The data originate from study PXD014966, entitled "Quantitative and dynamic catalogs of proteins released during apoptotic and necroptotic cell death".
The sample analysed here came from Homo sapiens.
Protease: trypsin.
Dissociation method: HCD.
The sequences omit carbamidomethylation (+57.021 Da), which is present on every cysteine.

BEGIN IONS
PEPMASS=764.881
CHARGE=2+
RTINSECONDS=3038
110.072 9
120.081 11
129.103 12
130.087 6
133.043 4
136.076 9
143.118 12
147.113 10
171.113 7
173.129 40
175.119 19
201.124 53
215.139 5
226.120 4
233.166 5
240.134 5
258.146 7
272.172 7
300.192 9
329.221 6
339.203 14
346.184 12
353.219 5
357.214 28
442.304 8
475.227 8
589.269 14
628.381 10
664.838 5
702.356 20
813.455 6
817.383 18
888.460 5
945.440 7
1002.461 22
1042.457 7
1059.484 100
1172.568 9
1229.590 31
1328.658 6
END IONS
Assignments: 175.119 y(1) +R; 346.184 y(3) +GN; 475.227 y(4) +E; 589.269 y(5) +N; 702.356 y(6) +L; 817.383 y(7) +D; 945.440 y(8) +Q; 1002.461 y(9) +G; 1059.484 y(10) +G; 1172.568 y(11) +I; 1229.590 y(12) +G; 1328.658 y(13) +V; 664.838 y(13)^2; 201.124 b(2) +SL; 300.192 b(3) +V; 357.214 b(4) +G; 1042.457 y(10)-17; 339.203 b(4)-18; 173.129 a(2); 329.221 a(4); 143.118 int GI-28; 171.113 int GI
Putative peptide: SLVGIGGQDLNEGNR (high, 90%)
Modifications: none
Calculated monoisotopic mass: 1527.7641 Da
Matched intensity: 78%
Backbone bonds with an ion: 12 of 14
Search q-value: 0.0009
Peptide ends: one end was not made by the enzyme
Residues whose order the peaks leave open: S1-L2, G13-N14